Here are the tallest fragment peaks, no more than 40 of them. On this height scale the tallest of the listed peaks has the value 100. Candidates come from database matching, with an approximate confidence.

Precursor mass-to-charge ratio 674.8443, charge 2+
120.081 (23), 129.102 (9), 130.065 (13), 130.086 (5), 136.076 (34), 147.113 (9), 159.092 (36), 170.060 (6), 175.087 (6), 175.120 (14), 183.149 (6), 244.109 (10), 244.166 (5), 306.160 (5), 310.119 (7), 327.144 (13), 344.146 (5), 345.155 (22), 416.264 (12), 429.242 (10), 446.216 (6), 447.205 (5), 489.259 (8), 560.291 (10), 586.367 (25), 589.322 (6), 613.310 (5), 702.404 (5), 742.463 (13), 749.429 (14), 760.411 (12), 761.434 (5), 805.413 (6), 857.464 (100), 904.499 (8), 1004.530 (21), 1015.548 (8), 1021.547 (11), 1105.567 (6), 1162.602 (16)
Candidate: WGTFPSLAGAWR (confidence 99%)
Mods: none
Elemental formula: C65H89N17O15
Theoretical neutral mass: 1347.6724 Da
Intensity explained: 56%
Backbone bonds with an ion: 8 of 11
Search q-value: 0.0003
Neutral mass: 1347.674 Da
Order taken from the database: S6-L7, G9-W11
Peak annotations:
F immonium 120.08
W immonium 159.09
y1+ 175.12
b2+ 244.11
b3-H2O+ 327.14
b3+ 345.16
y8++ 429.24
y4+ 489.26
y5+ 560.29
y7+ 760.41
y8+ 857.46
y9+ 1004.53
y10+ 1105.57
y11+ 1162.60

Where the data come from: The sample was taken from Segatella baroniae B14. The sample: strain: B14; material: cells; medium: M2-B. Digestion enzyme: trypsin. MS/MS on Q Exactive HF, fragmentation by HCD.